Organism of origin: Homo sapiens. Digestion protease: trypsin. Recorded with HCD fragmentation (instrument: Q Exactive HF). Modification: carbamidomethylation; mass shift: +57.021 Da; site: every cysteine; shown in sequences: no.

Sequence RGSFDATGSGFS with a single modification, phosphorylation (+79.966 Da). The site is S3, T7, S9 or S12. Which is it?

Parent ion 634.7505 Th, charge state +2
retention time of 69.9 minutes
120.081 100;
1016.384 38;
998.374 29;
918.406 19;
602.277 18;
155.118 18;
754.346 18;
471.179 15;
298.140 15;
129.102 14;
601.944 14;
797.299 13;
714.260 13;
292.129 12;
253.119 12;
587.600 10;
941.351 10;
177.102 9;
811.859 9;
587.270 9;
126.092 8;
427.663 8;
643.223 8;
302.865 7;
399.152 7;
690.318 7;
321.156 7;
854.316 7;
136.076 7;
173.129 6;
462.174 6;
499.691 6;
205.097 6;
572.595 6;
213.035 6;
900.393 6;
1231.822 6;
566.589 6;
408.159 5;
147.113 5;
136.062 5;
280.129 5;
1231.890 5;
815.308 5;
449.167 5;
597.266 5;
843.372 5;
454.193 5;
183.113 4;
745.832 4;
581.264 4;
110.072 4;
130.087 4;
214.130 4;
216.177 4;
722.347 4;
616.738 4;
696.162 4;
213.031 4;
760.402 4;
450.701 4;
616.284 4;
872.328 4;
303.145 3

Fits S3, not T7: b5+ at 643.223 and b6+ at 714.260. Looking at b7++ at 408.159, b5+ at 643.223 and b6+ at 714.260, the match is with S3, not with S9. The ion evidence from y2+ at 253.119, b6+ at 714.260 and b10+ at 1016.384 matches a modified S3 and not a modification on S12. The site turns out to be S3: RGS(ph)FDATGSGFS.

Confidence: 0.99
Annotated peaks: imm F 120.081, b10+ 1016.384, b10-H2O+ 998.374, b10-H3PO4+ 918.406, b9-H2O++ 471.179, b7-H2O+ 797.299, b6+ 714.260, y3-H2O+ 292.129, y2+ 253.119, b9-H2O+ 941.351, internal GF-CO 177.102, b8-H2O++ 427.663, b5+ 643.223, b7-H2O++ 399.152, b8-H2O+ 854.316, b10-H2O++ 499.691, internal GF 205.097, b7++ 408.159, b7+ 815.308, y5+ 454.193, b2+ 214.130, b6-H3PO4+ 616.284, b8+ 872.328